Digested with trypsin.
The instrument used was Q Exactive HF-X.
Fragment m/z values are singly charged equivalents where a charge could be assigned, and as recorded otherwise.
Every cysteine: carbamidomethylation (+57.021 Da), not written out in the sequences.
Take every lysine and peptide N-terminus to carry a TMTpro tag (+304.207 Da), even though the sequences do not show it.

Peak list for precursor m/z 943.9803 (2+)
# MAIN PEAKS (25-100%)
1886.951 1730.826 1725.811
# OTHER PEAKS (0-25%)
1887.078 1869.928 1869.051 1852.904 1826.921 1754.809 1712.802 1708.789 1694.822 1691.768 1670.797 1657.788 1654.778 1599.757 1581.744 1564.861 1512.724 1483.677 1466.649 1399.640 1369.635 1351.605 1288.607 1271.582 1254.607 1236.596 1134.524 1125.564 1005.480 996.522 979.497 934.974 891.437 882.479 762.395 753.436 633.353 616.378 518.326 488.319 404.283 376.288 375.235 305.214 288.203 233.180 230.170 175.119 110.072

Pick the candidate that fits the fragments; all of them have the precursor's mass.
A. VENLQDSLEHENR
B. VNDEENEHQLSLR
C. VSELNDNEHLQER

VNDEENEHQLSLR, candidate B. Match counts for b and y ions: 3 for A, 23 for B and 3 for C.

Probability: 99%
What each peak is: {"175.12": "y1", "288.20": "y2", "375.24": "y3", "488.32": "y4", "616.38": "y5", "753.44": "y6", "882.48": "y7", "996.52": "y8", "1125.56": "y9", "1254.61": "y10", "1369.64": "y11", "1483.68": "y12", "404.28": "b1", "518.33": "b2", "633.35": "b3", "762.40": "b4", "891.44": "b5", "1005.48": "b6", "1134.52": "b7", "1271.58": "b8", "1399.64": "b9", "1512.72": "b10", "1599.76": "b11", "979.50": "y8-NH3", "1236.60": "y10-H2O", "1466.65": "y12-NH3", "1581.74": "b11-H2O", "1694.82": "b12-H2O", "376.29": "a1", "934.97": "prec-H2O^2", "1886.95": "prec", "110.07": "imm. H", "305.21": "cleaved tag"}